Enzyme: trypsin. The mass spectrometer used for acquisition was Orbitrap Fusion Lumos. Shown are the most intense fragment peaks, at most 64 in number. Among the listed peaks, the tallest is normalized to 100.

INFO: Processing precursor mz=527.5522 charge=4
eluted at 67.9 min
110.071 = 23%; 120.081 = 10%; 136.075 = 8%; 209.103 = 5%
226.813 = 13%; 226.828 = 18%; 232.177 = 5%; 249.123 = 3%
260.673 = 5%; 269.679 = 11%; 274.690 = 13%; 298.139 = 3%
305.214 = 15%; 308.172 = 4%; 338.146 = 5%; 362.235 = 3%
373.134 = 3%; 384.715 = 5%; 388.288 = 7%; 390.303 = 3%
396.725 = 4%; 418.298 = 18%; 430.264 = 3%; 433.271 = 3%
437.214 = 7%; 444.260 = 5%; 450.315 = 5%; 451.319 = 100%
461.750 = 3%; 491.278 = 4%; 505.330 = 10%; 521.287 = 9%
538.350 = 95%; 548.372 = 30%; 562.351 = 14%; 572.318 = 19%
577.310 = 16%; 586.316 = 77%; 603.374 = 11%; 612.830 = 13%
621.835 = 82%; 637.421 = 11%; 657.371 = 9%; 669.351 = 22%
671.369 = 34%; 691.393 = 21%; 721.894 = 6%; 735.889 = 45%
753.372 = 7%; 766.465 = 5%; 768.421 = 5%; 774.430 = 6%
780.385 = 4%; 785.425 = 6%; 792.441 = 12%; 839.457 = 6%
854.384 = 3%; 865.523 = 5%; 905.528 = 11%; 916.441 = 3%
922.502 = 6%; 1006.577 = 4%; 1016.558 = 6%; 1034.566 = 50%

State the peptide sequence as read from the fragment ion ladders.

Precursor neutral mass is 2106.180 Da (m/z 527.5522, charge state 4+).

y ions in order from the C-terminus, measured from water plus a proton (19.018):
y1 451.319: +432.301 = K(+304.21)
y2 538.350: +87.031 = S
y3 637.421: +99.071 = V
y4 766.465: +129.044 = E
y5 865.523: +99.058 = V
Remainder from the last y ion to MH+: 1241.66 = a gap, left open

Reading the b ions from the N-terminus, with a proton (1.007) as the start:
b1 418.298: +417.291 = L/I with the terminal +304.21
b2 505.330: +87.032 = S
b3 562.351: +57.021 = G
b4 691.393: +129.042 = E
b5 792.441: +101.048 = T
b6 905.528: +113.087 = L/I
b7 1034.566: +129.038 = E

The complement of y 865.523 lies 208.11 from b 1034.566: perhaps A + H (order unknown)

Putting the steps together: (tmtpro)-LSGETLE[208.11]VEVSK(tmtpro). This is not a full sequence. Mass does not tell L from I, so L stands for either.

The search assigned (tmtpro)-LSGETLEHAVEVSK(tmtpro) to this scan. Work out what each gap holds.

208.11: HA, 208.096 by calculation
Total: 2106.182 Da calculated, 2106.180 Da from the precursor.

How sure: confident, 99%
Fragment annotation:
| m/z | ion |
|---|---|
| 451.319 | y1 |
| 538.350 | y2 |
| 621.835 | b9++ |
| 586.316 | b8++ |
| 1034.566 | b7 |
| 735.889 | b11++ |
| 671.369 | b10++ |
| 110.071 | imm. H |
| 691.393 | b4 |
| 418.298 | b1 |
| 577.310 | b8-H2O++ |
| 305.214 | whole tag |
| 562.351 | b3 |
| 612.830 | b9-H2O++ |
| 792.441 | b5 |
| 269.679 | y2++ |
| 905.528 | b6 |
| 637.421 | y3 |
| 505.330 | b2 |
| 437.214 | internal-EHAV |
| 1016.558 | b7-H2O |
| 785.425 | b12++ |
| 774.430 | b5-H2O |
| 338.146 | internal-EHA |
| 209.103 | internal-HA |
| 260.673 | y2-H2O++ |
| 766.465 | y4 |
| 865.523 | y5 |
| 308.172 | internal-HAV |
| 1006.577 | a7 |
| 433.271 | y5++ |
| 390.303 | a1 |